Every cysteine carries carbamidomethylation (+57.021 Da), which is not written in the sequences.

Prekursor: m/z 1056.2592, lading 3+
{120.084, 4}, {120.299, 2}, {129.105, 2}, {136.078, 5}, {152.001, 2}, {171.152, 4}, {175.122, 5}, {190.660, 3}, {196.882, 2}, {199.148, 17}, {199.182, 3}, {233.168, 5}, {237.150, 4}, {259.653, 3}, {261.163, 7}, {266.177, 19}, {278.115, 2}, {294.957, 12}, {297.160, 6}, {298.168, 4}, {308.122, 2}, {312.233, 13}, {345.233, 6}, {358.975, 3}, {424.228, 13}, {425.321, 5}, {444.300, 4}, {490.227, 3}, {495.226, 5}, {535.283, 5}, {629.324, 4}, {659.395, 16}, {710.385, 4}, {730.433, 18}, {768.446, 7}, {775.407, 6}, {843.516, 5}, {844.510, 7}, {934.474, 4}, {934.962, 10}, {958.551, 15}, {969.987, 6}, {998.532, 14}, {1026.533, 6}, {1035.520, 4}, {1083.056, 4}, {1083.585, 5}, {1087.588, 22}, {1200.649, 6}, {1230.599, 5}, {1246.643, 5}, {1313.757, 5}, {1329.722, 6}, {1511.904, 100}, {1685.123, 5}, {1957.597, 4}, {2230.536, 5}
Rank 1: (carb)-FLTEFINYIKQSKVVLLEDLASQVGLR - moderate; or FLTEFINYIKQSK(carb)VVLLEDLASQVGLR - very weak; or FLTEFINYIK(carb)QSKVVLLEDLASQVGLR - very weak
Localization is not certain.
Protein match: DDRGK domain-containing protein 1 (DDRGK1, Q96HY6) | Taxon: Homo sapiens
Assigned peaks for the leading candidate:
1511.904 y14
1087.588 y10
730.433 y7
199.148 internal VV
659.395 y6
958.551 y9
312.233 internal VVL
261.163 internal FI
345.233 y3
843.516 y8
136.078 Imm-Y
1313.757 y12
233.168 internal FI-CO
175.122 y1
425.321 internal VVLL
120.084 Imm-F
171.152 internal VV-CO
444.300 y4

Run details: The origin of the sample is Homo sapiens. How were the ions fragmented? By HCD.